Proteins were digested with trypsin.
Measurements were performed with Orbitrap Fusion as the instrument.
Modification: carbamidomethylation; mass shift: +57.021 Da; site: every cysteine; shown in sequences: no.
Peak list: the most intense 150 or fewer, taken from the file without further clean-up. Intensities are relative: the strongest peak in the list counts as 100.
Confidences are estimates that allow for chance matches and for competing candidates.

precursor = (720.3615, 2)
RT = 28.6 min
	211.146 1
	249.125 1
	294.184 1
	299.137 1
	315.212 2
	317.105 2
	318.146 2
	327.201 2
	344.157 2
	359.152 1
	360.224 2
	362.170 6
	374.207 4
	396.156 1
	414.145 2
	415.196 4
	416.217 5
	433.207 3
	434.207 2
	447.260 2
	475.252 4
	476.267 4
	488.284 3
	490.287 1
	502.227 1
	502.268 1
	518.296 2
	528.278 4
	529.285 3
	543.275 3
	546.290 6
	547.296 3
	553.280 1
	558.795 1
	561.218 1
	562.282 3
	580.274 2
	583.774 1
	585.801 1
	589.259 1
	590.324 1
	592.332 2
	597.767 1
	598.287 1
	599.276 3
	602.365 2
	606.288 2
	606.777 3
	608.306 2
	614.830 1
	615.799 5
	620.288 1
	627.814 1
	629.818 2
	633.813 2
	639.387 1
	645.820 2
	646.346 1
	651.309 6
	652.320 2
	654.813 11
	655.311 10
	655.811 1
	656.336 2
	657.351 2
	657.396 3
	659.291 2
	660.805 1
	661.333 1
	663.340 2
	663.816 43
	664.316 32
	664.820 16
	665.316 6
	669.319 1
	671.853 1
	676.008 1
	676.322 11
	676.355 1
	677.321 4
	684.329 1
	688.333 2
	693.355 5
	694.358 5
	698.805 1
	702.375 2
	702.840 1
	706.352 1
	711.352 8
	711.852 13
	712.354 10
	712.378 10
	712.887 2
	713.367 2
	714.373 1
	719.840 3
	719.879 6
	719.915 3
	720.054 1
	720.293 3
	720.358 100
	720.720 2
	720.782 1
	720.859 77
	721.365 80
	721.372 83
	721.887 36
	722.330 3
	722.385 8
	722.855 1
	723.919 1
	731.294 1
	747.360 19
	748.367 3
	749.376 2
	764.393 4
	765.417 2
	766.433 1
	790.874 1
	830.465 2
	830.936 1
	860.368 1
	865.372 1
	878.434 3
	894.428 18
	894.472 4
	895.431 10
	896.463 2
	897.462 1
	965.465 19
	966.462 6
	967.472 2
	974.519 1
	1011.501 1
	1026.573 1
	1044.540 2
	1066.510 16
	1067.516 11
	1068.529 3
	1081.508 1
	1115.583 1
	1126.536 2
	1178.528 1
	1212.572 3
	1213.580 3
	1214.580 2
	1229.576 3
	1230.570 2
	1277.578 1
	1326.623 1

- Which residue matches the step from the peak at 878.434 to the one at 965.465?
  A difference of 87.031 is observed; it matches serine (S), residue mass 87.032.

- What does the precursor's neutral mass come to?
  Applying (m/z − 1.00728) × 2 yields 1438.708 Da.

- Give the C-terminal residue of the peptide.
  The residue is lysine (K).

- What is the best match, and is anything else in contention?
  1. LPYTAFANSDNVK: 99%

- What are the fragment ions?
  360.224 is y3; 562.282 is y5; 676.322 is y6; 747.360 is y7; 894.428 is y8; 1066.510 is y10; 1229.576 is y11; 1326.623 is y12; 663.816 is y12++; 211.146 is b2; 374.207 is b3; 475.252 is b4; 546.290 is b5; 693.355 is b6; 764.393 is b7; 878.434 is b8; 965.465 is b9; 659.291 is y6-NH3; 606.288 is y11-H2O++; 606.777 is y11-NH3++; 654.813 is y12-H2O++; 528.278 is b5-H2O; 447.260 is a4; 518.296 is a5; 711.352 is precursor-H2O++; 711.852 is precursor-NH3++; 720.358 is precursor++; 317.105 is int. NSD; 344.157 is int. PYT-H2O; 362.170 is int. PYT; 433.207 is int. PYTA; 580.274 is int. PYTAF; 651.309 is int. PYTAFA; 547.296 is b5 M+1; 655.311 is y12-H2O++ M+1; 655.811 is y12-H2O++ M+2; 664.316 is y12++ M+1; 664.820 is y12++ M+2; 665.316 is y12++ M+3; 677.321 is y6 M+1; 712.354 is precursor-NH3++ M+1; 720.859 is precursor++ M+1; 721.365 is precursor++ M+2; 748.367 is y7 M+1; 749.376 is y7 M+2; 895.431 is y8 M+1; 966.462 is b9 M+1; 967.472 is b9 M+2; 1067.516 is y10 M+1; 1230.570 is y11 M+1

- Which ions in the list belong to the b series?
  b2, b3, b4, b5, b6, b7, b8 and b9.

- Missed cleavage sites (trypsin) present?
  Count: 0.